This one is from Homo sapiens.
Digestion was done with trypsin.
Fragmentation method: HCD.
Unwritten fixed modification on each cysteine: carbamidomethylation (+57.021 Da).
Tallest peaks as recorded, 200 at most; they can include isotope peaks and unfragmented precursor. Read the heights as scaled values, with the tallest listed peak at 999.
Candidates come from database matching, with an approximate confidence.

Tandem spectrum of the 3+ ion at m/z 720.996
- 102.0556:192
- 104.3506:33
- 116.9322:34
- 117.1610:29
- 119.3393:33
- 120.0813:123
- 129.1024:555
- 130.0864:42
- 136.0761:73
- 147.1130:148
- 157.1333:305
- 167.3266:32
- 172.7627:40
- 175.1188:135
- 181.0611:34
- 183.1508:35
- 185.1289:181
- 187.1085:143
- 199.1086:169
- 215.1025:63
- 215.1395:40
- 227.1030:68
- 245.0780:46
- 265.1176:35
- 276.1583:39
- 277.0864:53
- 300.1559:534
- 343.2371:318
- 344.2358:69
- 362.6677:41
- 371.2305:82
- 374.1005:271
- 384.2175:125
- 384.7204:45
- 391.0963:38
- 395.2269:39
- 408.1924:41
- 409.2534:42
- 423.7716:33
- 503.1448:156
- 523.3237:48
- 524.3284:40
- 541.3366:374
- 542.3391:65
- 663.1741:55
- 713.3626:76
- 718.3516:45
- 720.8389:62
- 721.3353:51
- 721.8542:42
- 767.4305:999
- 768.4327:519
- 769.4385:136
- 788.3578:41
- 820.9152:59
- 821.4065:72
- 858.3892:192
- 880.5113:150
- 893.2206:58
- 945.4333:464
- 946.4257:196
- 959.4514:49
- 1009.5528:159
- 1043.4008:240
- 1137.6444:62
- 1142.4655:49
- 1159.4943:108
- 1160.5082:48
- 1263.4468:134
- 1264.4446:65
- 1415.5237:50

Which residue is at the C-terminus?
K (lysine).

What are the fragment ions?
a1+ = 102.0556, y1-H2O+ = 129.1024, y1-NH3+ = 130.0864, y1+ = 147.1130, int(PT) = 199.1086, int(PE) = 227.1030, b2+ = 245.0780, int(M(ox)E) = 277.0864, y3+ = 343.2371, int(LKE) = 371.2305, b3-H2O+ = 374.1005, y7++ = 384.2175, y7++ isotope = 384.7204, int(PTPV) = 395.2269, b4-H2O+ = 503.1448, y5-H2O+ = 523.3237, y5+ = 541.3366, y5+ isotope = 542.3391, b5-H2O+ = 663.1741, y7+ = 767.4305, y7+ isotope = 768.4327, y7+ 2nd isotope = 769.4385, y14++ = 820.9152, y8+ = 880.5113, b7-H2O+ = 893.2206, y9+ = 1009.5528, y10+ = 1137.6444, b10-H2O+ = 1263.4468, b10-H2O+ isotope = 1264.4446

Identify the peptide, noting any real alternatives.
EDM(ox)ECDDLKELPEPTPVK
Assignment confidence: very strong

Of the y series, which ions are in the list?
y1, y3, y5, y7, y8, y9, y10 and y14.

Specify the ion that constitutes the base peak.
That peak, m/z 767.4305, is y7+: the last 7 residues (PEPTPVK), charge 1+.